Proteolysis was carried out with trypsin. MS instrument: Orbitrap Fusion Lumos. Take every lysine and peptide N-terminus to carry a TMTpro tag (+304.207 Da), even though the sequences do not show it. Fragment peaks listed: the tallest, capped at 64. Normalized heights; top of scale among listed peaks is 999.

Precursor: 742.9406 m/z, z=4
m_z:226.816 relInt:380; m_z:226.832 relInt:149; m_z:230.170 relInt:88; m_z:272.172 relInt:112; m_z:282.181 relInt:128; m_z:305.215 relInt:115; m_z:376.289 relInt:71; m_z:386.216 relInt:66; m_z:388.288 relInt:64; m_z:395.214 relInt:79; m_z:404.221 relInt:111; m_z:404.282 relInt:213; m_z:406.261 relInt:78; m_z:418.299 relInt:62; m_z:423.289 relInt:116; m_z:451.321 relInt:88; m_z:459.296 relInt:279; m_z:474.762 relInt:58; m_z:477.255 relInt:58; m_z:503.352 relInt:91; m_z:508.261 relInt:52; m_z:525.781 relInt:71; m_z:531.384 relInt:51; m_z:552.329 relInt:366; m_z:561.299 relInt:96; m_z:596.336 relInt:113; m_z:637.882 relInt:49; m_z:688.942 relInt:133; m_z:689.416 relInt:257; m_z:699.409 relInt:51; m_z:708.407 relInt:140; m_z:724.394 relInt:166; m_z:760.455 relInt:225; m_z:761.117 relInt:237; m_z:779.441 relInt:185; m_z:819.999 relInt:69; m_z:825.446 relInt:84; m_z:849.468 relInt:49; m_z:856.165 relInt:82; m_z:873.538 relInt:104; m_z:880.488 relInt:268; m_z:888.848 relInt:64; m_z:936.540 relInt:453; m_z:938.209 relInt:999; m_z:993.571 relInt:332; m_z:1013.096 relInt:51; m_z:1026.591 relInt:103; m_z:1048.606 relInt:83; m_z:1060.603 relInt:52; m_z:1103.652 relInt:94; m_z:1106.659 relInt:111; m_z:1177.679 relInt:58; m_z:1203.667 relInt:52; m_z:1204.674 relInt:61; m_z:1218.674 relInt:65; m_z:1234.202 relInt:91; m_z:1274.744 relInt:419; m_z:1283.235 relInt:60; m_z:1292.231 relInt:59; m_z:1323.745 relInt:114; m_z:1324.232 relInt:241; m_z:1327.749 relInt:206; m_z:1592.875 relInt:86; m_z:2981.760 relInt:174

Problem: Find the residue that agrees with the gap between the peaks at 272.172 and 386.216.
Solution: Subtraction gives 114.044, which matches the residue mass of asparagine (N) (114.043).

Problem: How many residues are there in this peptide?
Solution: 19 residues in total.

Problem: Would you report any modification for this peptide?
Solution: No modifications to list.

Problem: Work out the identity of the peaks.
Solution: 272.172 is y2, 386.216 is y3, 459.296 is y5^2+, 1103.652 is y7, 552.329 is y7^2+, 1218.674 is y8, 1592.875 is y11, 1013.096 is y12^2+, 1048.606 is y13^2+, 699.409 is y13^3+, 1283.235 is y18^2+, 404.282 is b1, 503.352 is b2, 689.416 is b4, 760.455 is b5, 873.538 is b6, 688.942 is b8^2+, 1026.591 is b14^2+, 376.289 is a1, 305.215 is tag ion

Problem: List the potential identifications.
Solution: VVADAIAKFNIDADKVNPR
Match confidence: 99%
Could also be: none found

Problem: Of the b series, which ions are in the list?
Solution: b1, b2, b4, b5, b6, b8 and b14.

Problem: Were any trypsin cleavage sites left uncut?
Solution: 2 in total, after K8 and K15.

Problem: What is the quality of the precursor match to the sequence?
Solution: The calculated m/z equals 742.9405; accordingly, the error equals +0.2 ppm.

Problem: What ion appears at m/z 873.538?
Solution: At m/z 873.538 the ion is b6, which denotes the first 6 residues (VVADAI), charge 1+.